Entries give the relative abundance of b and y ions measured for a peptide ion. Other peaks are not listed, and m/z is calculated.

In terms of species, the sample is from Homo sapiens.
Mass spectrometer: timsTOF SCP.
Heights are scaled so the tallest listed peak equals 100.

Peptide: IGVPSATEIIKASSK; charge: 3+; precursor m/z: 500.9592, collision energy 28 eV
- 234.145 (40) y2
- 321.177 (31) y3
- 392.214 (14) y4
- 520.309 (29) y5
- 524.306 (49) y10^2
- 567.822 (27) y11^2
- 616.348 (100) y12^2
- 633.393 (38) y6
- 694.393 (25) y14^2
- 746.477 (49) y7
- 875.520 (48) y8
- 976.567 (28) y9
- 1047.604 (27) y10
- 1134.636 (6) y11

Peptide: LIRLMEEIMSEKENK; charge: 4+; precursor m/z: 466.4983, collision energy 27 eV
- 227.175 (85) b2
- 383.277 (54) b3
- 390.198 (65) y3
- 433.208 (94) y7^2
- 443.247 (100) b7^2
- 518.293 (27) y4
- 647.336 (13) y5
- 734.368 (61) y6
- 756.444 (70) b6
- 865.408 (100) y7
- 875.447 (38) y14^2
- 885.486 (55) b7

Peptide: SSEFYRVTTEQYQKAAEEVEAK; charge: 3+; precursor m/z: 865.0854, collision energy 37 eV
- 347.193 (61) y3
- 446.261 (50) y4
- 451.182 (56) b4
- 485.735 (7) b8^2
- 487.761 (72) y9^2
- 575.304 (46) y5
- 614.246 (36) b5
- 664.810 (68) b11^2
- 697.352 (61) y12^2
- 704.346 (39) y6
- 746.341 (54) b12^2
- 761.873 (67) y13^2
- 770.347 (10) b6
- 775.383 (82) y7
- 812.397 (47) y14^2
- 846.420 (33) y8
- 862.921 (100) y15^2
- 869.415 (46) b7
- 909.936 (52) b15^2
- 970.463 (20) b8
- 974.515 (20) y9
- 990.505 (51) y17^2
- 1009.976 (29) b17^2
- 1102.574 (32) y10
- 1124.032 (20) b19^2
- 1200.553 (27) b10

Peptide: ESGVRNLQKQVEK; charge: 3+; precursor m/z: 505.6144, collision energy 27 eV
- 276.155 (63) y2
- 375.224 (80) y3
- 380.222 (100) y6^2
- 436.764 (86) y7^2
- 493.785 (88) y8^2
- 503.282 (62) y4
- 570.810 (45) b10^2
- 631.377 (89) y5
- 643.316 (11) b6
- 649.881 (63) y11^2
- 684.865 (38) b12^2
- 693.397 (50) y12^2
- 759.436 (36) y6
- 884.458 (44) b8
- 1012.553 (48) b9

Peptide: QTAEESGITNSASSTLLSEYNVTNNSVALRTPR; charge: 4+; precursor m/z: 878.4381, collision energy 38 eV
- 272.172 (46) y2
- 430.193 (20) b4
- 450.275 (56) y8^2
- 507.296 (53) y9^2
- 529.320 (27) y4
- 559.236 (19) b5
- 564.318 (53) y10^2
- 614.841 (9) y11^2
- 646.268 (44) b6
- 664.376 (63) y12^2
- 703.289 (47) b7
- 721.397 (61) y13^2
- 802.929 (43) y14^2
- 816.373 (100) b8
- 867.450 (80) y15^2
- 910.966 (37) y16^2
- 917.421 (26) b9
- 967.508 (66) y17^2
- 1031.464 (16) b10

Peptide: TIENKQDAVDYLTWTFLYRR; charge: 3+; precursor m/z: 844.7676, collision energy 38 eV
- 215.139 (40) b2
- 344.182 (47) b3
- 377.722 (80) y5^2
- 415.206 (43) b7^2
- 428.245 (85) y6^2
- 494.283 (50) y3
- 500.259 (28) b9^2
- 557.772 (75) b10^2
- 571.809 (62) y8^2
- 586.320 (63) b5
- 607.367 (37) y4
- 628.351 (39) y9^2
- 639.304 (57) b11^2
- 709.883 (73) y10^2
- 714.378 (75) b6
- 746.370 (45) b13^2
- 754.436 (34) y5
- 767.396 (47) y11^2
- 816.930 (40) y12^2
- 829.405 (43) b7
- 839.410 (100) b14^2
- 852.449 (69) y13^2
- 855.484 (18) y6
- 900.442 (41) b8
- 909.962 (68) y14^2
- 973.992 (33) y15^2
- 1095.061 (53) y17^2
- 1114.537 (59) b10
- 1142.611 (34) y8
- 1159.582 (52) y18^2
- 1277.601 (35) b11

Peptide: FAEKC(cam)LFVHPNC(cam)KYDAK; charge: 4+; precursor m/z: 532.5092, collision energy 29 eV
- 333.177 (73) y3
- 449.708 (41) y7^2
- 496.240 (48) y4
- 498.234 (99) y8^2
- 566.764 (74) y9^2
- 566.784 (100) b9^2
- 636.281 (47) b5
- 749.365 (18) b6
- 752.347 (20) b12^2
- 784.366 (38) y6
- 826.390 (44) y13^2
- 995.461 (9) y8